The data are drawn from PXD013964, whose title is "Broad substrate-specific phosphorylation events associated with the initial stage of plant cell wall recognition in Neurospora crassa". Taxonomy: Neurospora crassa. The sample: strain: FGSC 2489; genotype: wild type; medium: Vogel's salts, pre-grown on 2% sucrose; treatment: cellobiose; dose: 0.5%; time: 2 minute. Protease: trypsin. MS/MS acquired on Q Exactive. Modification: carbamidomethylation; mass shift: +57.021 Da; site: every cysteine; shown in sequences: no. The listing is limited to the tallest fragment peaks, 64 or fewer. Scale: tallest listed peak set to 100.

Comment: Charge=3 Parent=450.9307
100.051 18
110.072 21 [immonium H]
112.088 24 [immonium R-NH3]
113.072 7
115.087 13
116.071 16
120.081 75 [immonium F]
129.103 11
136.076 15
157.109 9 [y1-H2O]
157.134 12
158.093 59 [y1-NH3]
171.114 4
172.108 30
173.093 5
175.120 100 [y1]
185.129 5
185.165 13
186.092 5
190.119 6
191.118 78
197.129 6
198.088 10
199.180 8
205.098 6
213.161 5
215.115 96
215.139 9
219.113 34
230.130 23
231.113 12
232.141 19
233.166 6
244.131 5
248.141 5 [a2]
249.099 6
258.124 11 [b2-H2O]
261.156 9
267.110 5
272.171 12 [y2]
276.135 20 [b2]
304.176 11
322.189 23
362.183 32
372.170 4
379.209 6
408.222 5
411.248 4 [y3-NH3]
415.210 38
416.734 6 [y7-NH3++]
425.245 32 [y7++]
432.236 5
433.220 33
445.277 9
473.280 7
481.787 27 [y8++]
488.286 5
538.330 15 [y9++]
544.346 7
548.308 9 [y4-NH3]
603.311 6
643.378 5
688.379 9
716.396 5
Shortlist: {"QFLLGNLHRPR": "99%"}
Mods: none
Formula: C61H99N21O14
Theoretical neutral mass: 1349.7680 Da
Mass error: +1.7 ppm
Backbone bonds with an ion: 5 of 10
Source protein: Mitochondrial hydrolase (NCU01454, A3RNH6)
Taxon: Neurospora crassa
Precursor neutral mass: 1349.770 Da
Stretches of unproven order: Q1-F2, G5-R9